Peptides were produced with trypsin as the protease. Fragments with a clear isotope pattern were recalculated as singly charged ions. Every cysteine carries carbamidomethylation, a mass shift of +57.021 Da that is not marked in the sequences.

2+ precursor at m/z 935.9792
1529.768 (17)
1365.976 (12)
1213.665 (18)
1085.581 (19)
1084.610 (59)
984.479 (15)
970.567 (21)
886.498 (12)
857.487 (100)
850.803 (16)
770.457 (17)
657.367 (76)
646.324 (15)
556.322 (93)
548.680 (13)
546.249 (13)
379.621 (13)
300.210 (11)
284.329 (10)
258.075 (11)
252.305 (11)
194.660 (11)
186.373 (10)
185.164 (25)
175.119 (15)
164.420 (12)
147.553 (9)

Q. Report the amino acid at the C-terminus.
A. R, that is, arginine.

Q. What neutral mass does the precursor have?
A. The calculation (m/z − 1.00728) × 2 returns 1869.944 Da.

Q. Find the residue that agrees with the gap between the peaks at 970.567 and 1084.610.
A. The spacing comes out at 114.043. That corresponds to asparagine (N), residue mass 114.043.

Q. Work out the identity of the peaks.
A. y1 +R at 175.119, y5 at 556.322, y6 +T at 657.367, y7 +I at 770.457, y8 +S at 857.487, y9 +L at 970.567, y10 +N at 1084.610, y11 +E at 1213.665, y14 +DSN at 1529.768, a2 at 185.164

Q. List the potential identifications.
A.
1. VLEDSNENLSITPNVAR	99%

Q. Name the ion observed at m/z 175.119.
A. m/z 175.119 is labelled y1, which refers to the last residue (R), charge 1+.

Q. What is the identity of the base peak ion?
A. The signal at m/z 857.487 is annotated y8: the last 8 residues (SITPNVAR), charge 1+.

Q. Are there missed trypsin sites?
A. It has none.

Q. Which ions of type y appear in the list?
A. y1, y5, y6, y7, y8, y9, y10, y11 and y14.